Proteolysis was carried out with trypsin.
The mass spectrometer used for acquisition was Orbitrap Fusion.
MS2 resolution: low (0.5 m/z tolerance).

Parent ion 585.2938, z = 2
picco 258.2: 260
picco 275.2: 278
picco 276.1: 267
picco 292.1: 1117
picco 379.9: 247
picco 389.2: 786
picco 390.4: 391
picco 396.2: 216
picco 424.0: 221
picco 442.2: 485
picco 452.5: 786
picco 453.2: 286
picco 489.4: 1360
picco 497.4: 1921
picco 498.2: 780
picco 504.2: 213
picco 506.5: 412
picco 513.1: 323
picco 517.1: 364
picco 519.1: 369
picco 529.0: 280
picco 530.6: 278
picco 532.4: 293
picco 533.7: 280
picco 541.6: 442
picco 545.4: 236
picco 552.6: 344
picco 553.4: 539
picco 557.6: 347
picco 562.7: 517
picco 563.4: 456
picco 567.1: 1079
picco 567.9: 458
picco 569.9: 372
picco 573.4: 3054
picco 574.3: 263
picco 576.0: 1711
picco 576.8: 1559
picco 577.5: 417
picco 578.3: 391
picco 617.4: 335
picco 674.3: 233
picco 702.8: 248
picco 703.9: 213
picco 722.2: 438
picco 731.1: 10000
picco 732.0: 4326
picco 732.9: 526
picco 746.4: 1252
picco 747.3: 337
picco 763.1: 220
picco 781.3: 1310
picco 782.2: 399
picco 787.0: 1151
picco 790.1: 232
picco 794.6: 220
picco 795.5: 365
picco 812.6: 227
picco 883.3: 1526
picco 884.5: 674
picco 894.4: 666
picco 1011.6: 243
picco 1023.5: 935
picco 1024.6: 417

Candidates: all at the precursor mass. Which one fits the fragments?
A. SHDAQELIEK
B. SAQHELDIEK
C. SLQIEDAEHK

Option B: SAQHELDIEK. b and y ions matched to peaks: 7 for A, 15 for B and 3 for C.

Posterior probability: 0.99
Peak labels:
mz,ion
276.1,y2
389.2,y3
504.2,y4
746.4,y6
883.3,y7
781.3,b7
894.4,b8
1023.5,b9
258.2,y2-H2O
497.4,y8-H2O^2
396.2,a4
576.0,parent-H2O^2
747.3,y6 13C
782.2,b7 13C
1024.6,b9 13C